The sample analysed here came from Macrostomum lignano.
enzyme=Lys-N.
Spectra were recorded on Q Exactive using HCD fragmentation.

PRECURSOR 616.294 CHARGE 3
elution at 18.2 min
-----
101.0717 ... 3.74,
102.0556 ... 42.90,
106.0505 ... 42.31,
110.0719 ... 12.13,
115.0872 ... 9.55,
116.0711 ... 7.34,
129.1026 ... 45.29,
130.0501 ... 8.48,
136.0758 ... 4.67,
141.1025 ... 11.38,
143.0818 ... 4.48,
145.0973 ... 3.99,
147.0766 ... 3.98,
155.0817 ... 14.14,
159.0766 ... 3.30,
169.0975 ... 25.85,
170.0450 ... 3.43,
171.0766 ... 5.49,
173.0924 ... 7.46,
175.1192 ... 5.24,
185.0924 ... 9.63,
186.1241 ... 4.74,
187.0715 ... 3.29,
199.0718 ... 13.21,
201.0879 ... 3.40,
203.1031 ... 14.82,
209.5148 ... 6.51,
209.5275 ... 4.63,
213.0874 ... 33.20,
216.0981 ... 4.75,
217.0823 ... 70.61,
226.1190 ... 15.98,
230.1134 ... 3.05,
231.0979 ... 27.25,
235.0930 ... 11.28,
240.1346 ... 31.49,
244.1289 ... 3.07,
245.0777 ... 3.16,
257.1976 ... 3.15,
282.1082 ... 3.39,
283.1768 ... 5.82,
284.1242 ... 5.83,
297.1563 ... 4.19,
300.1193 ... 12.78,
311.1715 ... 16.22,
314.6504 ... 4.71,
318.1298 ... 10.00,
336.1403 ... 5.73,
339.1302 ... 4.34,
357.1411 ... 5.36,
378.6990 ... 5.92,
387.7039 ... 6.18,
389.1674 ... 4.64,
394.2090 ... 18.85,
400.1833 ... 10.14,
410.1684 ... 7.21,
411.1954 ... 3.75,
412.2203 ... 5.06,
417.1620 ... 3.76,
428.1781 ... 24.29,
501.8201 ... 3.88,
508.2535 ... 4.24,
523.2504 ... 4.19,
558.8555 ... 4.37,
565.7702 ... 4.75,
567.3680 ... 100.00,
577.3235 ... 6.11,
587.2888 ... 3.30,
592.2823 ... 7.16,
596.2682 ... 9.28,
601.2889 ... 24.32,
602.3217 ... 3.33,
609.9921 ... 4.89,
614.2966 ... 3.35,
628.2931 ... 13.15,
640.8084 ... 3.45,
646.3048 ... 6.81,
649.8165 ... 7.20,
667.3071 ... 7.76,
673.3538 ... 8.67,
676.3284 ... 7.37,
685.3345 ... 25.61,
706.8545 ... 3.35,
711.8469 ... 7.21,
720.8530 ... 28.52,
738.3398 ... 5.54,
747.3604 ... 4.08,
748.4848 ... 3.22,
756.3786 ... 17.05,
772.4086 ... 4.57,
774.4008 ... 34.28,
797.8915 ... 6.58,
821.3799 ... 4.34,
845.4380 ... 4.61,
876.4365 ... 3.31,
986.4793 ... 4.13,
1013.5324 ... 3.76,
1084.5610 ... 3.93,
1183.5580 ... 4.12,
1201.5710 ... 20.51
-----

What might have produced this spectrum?
KKTDEATPDSGAPAAATES
Estimated confidence: high

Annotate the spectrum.
Imm-E 102.0556
y1+ 106.0505
b2++ 129.1026
int SGA 216.0981
y2-H2O+ 217.0823
int GAP 226.1190
y2+ 235.0930
int APA 240.1346
int AAT 244.1289
b2+ 257.1976
int PDS-H2O 282.1082
int GAPA 297.1563
int PDS 300.1193
int APAA 311.1715
y3-H2O+ 318.1298
y3+ 336.1403
int PDSG 357.1411
b7-H2O++ 378.6990
b7++ 387.7039
y4-H2O+ 389.1674
int PAAAT 412.2203
int TDEA 417.1620
int PDSGA 428.1781
b11++ 565.7702
b12-H2O++ 592.2823
b12++ 601.2889
y7-H2O+ 628.2931
b13-H2O++ 640.8084
y7+ 646.3048
b13++ 649.8165
b6+ 673.3538
b14-H2O++ 676.3284
b14++ 685.3345
b15-H2O++ 711.8469
b15++ 720.8530
b16-H2O++ 747.3604
b16++ 756.3786
b7+ 774.4008
b17-H2O++ 797.8915
b9+ 986.4793
b12-H2O+ 1183.5580
b12+ 1201.5710

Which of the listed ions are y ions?
y1, y2, y3 and y7.